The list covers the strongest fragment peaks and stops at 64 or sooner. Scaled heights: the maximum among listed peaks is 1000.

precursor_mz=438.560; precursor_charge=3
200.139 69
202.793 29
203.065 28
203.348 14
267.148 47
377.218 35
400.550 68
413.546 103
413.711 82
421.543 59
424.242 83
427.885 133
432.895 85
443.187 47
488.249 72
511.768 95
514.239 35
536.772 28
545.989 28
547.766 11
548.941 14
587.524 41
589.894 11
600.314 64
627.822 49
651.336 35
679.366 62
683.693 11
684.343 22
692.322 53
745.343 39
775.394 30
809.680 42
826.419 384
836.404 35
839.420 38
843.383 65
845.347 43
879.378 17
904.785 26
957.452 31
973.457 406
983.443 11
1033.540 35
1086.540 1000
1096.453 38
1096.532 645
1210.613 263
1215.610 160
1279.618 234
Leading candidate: NILM[Oxidation]FFHFTK
Estimated confidence: fairly high
Not ruled out: none close
Mods: oxidation on M4; Calculated monoisotopic mass: 1312.6638 Da; Matched intensity: 42%; Bond coverage: 4 of 9; Organism: Mus musculus
Assignments: 826.419 [y6]; 413.711 [y6^2]; 973.457 [y7 +M[Oxidation]]; 1086.540 [y8 +L]; 600.314 [y9^2 +I]; 488.249 [b4]; 377.218 [y3-H2O]; 200.139 [a2]

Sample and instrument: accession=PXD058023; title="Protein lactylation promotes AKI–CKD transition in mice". Taxon: Mus musculus. Conditions of this sample: material: kidney. Enzymatic digestion was performed using trypsin. Which instrument? timsTOF Pro. The peak lists were processed by MaxQuant, which moves fragments of known charge to their 1+ m/z.